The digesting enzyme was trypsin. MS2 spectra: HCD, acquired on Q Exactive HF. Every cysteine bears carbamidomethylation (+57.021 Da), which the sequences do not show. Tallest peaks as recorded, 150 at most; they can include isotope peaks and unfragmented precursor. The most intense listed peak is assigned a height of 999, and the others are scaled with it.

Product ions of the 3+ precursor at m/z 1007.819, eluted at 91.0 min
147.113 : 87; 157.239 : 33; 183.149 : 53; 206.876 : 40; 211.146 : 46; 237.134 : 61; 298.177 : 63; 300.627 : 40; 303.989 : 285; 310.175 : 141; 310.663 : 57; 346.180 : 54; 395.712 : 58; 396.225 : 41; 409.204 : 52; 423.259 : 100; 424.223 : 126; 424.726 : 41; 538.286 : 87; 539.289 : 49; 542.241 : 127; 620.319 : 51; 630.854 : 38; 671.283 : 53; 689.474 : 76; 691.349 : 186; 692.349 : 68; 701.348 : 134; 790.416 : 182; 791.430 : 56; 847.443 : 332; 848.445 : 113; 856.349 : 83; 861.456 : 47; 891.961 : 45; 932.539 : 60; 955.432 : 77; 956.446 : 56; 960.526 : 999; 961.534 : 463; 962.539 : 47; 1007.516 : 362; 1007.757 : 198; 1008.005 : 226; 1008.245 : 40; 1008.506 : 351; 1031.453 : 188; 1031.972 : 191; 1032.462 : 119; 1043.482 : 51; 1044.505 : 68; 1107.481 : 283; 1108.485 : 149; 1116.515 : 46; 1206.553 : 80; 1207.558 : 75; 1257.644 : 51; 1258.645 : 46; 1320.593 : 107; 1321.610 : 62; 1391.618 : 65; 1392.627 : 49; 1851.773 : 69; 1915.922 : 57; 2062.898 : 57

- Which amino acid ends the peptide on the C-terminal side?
  Residue: lysine (K).

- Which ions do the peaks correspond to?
  147.11 y1 +K, 310.18 y2 +Y, 423.26 y3 +L, 538.29 y4 +D, 701.35 y5 +Y, 1107.48 y8 +CM(ox)V, 1206.55 y9 +V, 1320.59 y10 +N, 1391.62 y11 +A, 1851.77 y15, 1031.45 y17 2+ +PL, 1116.52 y19 2+ +GI, 237.13 b2 +HV, 620.32 b7, 310.66 b7 2+, 691.35 b8 +A, 346.18 b8 2+, 790.42 b9 +V, 395.71 b9 2+, 847.44 b10 +G, 424.22 b10 2+, 960.53 b11 +I, 1043.48 y8-CH4SO, 183.15 internal IP-CO, 211.15 internal IP, 298.18 internal PLS, 542.24 internal PLSED, 671.28 internal PLSEDE, 424.73 b10 2+ M+1, 539.29 y4 M+1, 692.35 b8 M+1, 848.45 b10 M+1, 961.53 b11 M+1, 962.54 b11 M+2, 1108.49 y8 M+1, 1207.56 y9 M+1, 1392.63 y11 M+1

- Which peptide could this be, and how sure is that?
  {"HVSPAGAAVGIPLSEDEANVCM(ox)VYDLYK": "99%"}